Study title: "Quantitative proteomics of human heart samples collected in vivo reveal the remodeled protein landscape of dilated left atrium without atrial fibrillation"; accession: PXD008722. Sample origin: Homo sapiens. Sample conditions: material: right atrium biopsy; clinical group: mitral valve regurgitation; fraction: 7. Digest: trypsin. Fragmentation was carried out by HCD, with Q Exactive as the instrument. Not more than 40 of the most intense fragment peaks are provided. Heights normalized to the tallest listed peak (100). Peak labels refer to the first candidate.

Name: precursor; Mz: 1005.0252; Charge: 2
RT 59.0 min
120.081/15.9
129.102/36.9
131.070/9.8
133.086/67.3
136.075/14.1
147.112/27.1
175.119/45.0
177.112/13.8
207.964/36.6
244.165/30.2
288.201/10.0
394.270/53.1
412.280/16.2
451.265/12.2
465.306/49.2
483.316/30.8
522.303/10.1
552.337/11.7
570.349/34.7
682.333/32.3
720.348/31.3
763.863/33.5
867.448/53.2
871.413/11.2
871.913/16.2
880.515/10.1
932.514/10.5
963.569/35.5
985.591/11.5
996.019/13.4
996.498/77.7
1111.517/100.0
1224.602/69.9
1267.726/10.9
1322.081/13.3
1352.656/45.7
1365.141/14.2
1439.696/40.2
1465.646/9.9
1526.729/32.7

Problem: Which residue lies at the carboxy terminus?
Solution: R = arginine.

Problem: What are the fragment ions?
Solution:
y1	175.119
y2	288.201
y3	451.265
y4	522.303
y5	682.333
y7	867.448
y8	996.498
y9	1111.517
y10	1224.602
y11	1352.656
y12	1439.696
y12 2+	720.348
y13	1526.729
y13 2+	763.863
y16 2+	871.413
b3	412.280
b4	483.316
b5	570.349
b3-H2O	394.270
b4-H2O	465.306
b5-H2O	552.337
b8-H2O	880.515
precursor-H2O 2+	996.019
Y immonium	136.075
y16 2+ iso1	871.913

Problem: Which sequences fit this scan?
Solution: [+210.1984]-GGSASSQLDEGKC[+57.0215]AYIR
Certainty: 90%